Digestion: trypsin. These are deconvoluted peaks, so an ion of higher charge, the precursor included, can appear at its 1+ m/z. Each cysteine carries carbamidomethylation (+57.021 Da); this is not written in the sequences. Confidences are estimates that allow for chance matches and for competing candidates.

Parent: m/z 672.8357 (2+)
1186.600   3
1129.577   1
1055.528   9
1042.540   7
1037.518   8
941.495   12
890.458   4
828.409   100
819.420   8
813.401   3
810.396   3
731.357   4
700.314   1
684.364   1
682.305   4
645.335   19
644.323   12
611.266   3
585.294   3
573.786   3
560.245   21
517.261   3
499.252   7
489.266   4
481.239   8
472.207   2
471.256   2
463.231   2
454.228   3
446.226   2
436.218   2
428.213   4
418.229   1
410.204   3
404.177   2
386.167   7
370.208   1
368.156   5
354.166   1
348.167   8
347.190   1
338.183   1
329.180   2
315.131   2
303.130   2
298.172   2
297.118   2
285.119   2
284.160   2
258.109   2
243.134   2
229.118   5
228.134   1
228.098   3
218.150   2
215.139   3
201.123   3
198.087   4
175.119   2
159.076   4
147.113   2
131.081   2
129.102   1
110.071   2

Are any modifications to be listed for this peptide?
None to report.

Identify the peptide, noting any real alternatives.
ASGSTIPSPAEEAK - 99%

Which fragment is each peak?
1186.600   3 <y12>
1129.577   1 <y11>
1055.528   9 <unknown>
1042.540   7 <y10>
1037.518   8 <unknown>
941.495   12 <y9>
890.458   4 <unknown>
828.409   100 <y8>
819.420   8 <unknown>
813.401   3 <unknown>
810.396   3 <y8-H2O>
731.357   4 <y7>
700.314   1 <unknown>
684.364   1 <unknown>
682.305   4 <unknown>
645.335   19 <unknown>
644.323   12 <y6>
611.266   3 <PSPAEE internal>
585.294   3 <y12-NH3++>
573.786   3 <unknown>
560.245   21 <unknown>
517.261   3 <b6>
499.252   7 <b6-H2O>
489.266   4 <a6>
481.239   8 <unknown>
472.207   2 <unknown>
471.256   2 <y9++>
463.231   2 <unknown>
454.228   3 <unknown>
446.226   2 <unknown>
436.218   2 <unknown>
428.213   4 <unknown>
418.229   1 <unknown>
410.204   3 <unknown>
404.177   2 <b5>
386.167   7 <b5-H2O>
370.208   1 <unknown>
368.156   5 <unknown>
354.166   1 <unknown>
348.167   8 <unknown>
347.190   1 <y3>
338.183   1 <unknown>
329.180   2 <y3-H2O>
315.131   2 <unknown>
303.130   2 <b4>
298.172   2 <unknown>
297.118   2 <unknown>
285.119   2 <b4-H2O>
284.160   2 <unknown>
258.109   2 <unknown>
243.134   2 <unknown>
229.118   5 <unknown>
228.134   1 <unknown>
228.098   3 <unknown>
218.150   2 <y2>
215.139   3 <TI internal>
201.123   3 <y2-NH3>
198.087   4 <b3-H2O>
175.119   2 <unknown>
159.076   4 <b2>
147.113   2 <y1>
131.081   2 <a2>
129.102   1 <y1-H2O>
110.071   2 <unknown>